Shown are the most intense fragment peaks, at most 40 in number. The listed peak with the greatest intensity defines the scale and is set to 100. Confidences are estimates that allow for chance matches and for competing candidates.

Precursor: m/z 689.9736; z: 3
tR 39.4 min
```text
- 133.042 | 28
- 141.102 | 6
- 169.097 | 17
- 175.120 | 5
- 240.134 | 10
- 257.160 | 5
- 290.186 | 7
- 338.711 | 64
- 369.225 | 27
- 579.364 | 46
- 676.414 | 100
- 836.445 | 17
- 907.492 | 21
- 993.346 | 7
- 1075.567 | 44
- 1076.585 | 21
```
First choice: SSSDAC(cam)GPC(cam)APAAC(cam)PPLPPR
Probability correct: 90%
Lower-ranked matches: none in contention
PTMs: carbamidomethylation on C6, carbamidomethylation on C9 and carbamidomethylation on C14
Chemical formula: C84H134N26O29S3
Calculated mass: 2066.8972 Da
Precursor error: +0.8 ppm
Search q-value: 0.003
Protein's organism: Canis lupus
Precursor neutral mass: 2066.899 Da
Order not fixed by the main ion series: S1-A10, P11-A12, P16-L17
Matched peaks:
imm. C(cam) 133.042
int(AP-CO) 141.102
int(AP) 169.097
y1 175.120
int(APA) 240.134
y5++ 290.186
y6++ 338.711
y3 369.225
y5 579.364
y6 676.414
y7 836.445
y8 907.492
b10 993.346
y10 1075.567

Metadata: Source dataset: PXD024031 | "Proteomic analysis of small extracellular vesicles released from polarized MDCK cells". The analysed material came from Canis lupus familiaris. The study asks whether polarized epithelial cells release distinct types of small extracellular vesicles from their apical and basolateral sides. Small extracellular vesicles were isolated from the conditioned media of polarized MDCK cells grown on culture inserts and analysed by shotgun proteomics. Sample details: strain: MDCK; material: small extracellular vesicles (100,000 g pellet) from conditioned medium; medium: culture medium without fetal bovine serum. Protein digestion was performed with trypsin. Recorded on Q Exactive.